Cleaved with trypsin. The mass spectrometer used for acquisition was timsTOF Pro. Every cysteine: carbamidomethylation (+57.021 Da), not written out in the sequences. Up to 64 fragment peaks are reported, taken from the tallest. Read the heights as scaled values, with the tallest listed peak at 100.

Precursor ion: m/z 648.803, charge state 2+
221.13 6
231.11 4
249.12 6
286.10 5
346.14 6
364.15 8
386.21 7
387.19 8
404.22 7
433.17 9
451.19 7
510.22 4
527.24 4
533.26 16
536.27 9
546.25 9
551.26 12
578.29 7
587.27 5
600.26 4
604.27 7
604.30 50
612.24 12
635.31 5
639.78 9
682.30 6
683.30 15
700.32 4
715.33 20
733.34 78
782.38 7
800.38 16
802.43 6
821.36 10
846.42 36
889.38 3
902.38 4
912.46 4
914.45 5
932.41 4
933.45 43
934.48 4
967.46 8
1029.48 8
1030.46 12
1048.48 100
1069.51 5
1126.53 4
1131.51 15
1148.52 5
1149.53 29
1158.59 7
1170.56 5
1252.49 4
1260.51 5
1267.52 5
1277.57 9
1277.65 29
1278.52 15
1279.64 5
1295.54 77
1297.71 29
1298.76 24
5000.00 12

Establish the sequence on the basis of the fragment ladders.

For precursor m/z 648.803 and charge 2+: neutral mass 1295.591 Da.

y-ion series, C-terminus onward, starting at 19.018 (water plus a proton):
y? 404.22: +385.20 = an unread stretch
y? 533.26: +129.04 = E
y? 604.30: +71.04 = A
y? 733.34: +129.04 = E
y? 846.42: +113.08 = L/I
y? 933.45: +87.03 = S
y? 1048.48: +115.03 = D
y? 1149.53: +101.05 = T
From the last y ion up to MH+: 147.07 = F

b ions read from the N-terminal end; the starting point is a proton (1.007):
b2 249.12: +248.11 = a gap that fits F + T (order open)
b3 364.15: +115.03 = D
b4 451.19: +87.04 = S

What the steps support is FTDSLEAE(385.20 Da); they leave the rest open. Any L could be I.

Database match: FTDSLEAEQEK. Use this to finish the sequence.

385.20 Da is QEK, whose residues add up to 385.196.
Its calculated mass is 1295.588 Da, and the precursor gives 1295.591.

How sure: 99%
Fragment ions: a(2) at 221.13 | b(2)-18 at 231.11 | b(2) at 249.12 | b(3)-18 at 346.14 | b(3) at 364.15 | y(3)-18 at 386.21 | y(3)-17 at 387.19 | y(3) at 404.22 | b(4)-18 at 433.17 | b(4) at 451.19 | y(4) at 533.26 | b(5)-18 at 546.25 | y(5)-17 at 587.27 | y(5) at 604.30 | y(6)-18 at 715.33 | y(6) at 733.34 | y(7) at 846.42 | y(8) at 933.45 | y(9)-18 at 1030.46 | y(9) at 1048.48 | y(10)-18 at 1131.51 | y(10) at 1149.53